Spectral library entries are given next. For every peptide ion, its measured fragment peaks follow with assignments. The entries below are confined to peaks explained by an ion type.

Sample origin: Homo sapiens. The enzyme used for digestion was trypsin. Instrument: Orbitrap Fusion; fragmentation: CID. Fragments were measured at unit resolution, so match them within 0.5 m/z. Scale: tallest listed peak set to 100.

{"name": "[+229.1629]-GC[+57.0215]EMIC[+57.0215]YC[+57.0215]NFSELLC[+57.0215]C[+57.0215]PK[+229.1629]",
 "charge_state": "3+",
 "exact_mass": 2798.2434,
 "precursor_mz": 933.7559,
 "data": [[376.17, 8, "y1"], [473.28, 66, "y2"], [618.49, 8, "y8++"], [633.33, 35, "y3"], [634.25, 10, "y3 iso1"], [782.78, 49, "b10++"], [793.36, 47, "y4"], [794.27, 12, "y4 iso1"], [820.29, 26, "b5"], [821.47, 6, "b5 iso1"], [881.90, 21, "b12-H2O++"], [906.35, 15, "y5"], [907.23, 6, "y5 iso1"], [947.36, 45, "b13++"], [994.99, 15, "b14-H2O++"], [1003.98, 100, "b14++"], [1019.45, 6, "y6"], [1075.03, 15, "b15-H2O++"], [1084.40, 6, "b15++"], [1143.40, 7, "b7"], [1164.10, 23, "b16++"], [1235.56, 5, "y8"], [1303.39, 6, "b8"], [1564.63, 17, "b10"], [1565.59, 5, "b10 iso1"], [1893.80, 8, "b13"]]}
Estimated confidence: 99%

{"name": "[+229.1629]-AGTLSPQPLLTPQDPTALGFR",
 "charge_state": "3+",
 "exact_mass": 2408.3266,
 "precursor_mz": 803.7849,
 "data": [[379.15, 11, "y3"], [492.19, 12, "y4"], [551.40, 34, "y10++"], [572.36, 6, "b4"], [602.07, 17, "y11++"], [604.39, 53, "b10++"], [641.32, 9, "b5-H2O"], [645.77, 20, "b11-H2O++"], [654.95, 100, "b11++"], [659.39, 9, "b5"], [694.33, 7, "b12-H2O++"], [754.43, 18, "y14-H2O++"], [761.29, 20, "y7"], [763.48, 19, "y14++"], [797.97, 30, "prec-H2O+++"], [873.39, 8, "b15++"], [876.34, 26, "y8"], [884.45, 35, "b7"], [885.44, 12, "b7 iso1"], [1007.21, 6, "b18-H2O++"], [1016.15, 23, "b18++"], [1094.53, 8, "b9"], [1101.53, 85, "y10"], [1102.50, 39, "y10 iso1"], [1202.54, 31, "y11"], [1203.49, 10, "y11 iso1"], [1207.54, 16, "b10"], [1308.76, 23, "b11"], [1309.76, 7, "b11 iso1"]]}
Estimated confidence: 99%

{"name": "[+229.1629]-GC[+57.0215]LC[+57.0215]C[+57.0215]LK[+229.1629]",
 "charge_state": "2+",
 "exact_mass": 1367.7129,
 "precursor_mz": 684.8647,
 "data": [[376.27, 56, "y1"], [377.18, 18, "y1 iso1"], [447.11, 40, "b2"], [489.37, 26, "y2"], [532.31, 18, "a3"], [560.26, 17, "b3"], [649.29, 52, "y3"], [676.01, 100, "prec-H2O++"], [720.25, 29, "b4"], [809.39, 44, "y4"], [880.39, 33, "b5"], [922.44, 25, "y5"], [993.47, 49, "b6"]]}
Estimated confidence: 99%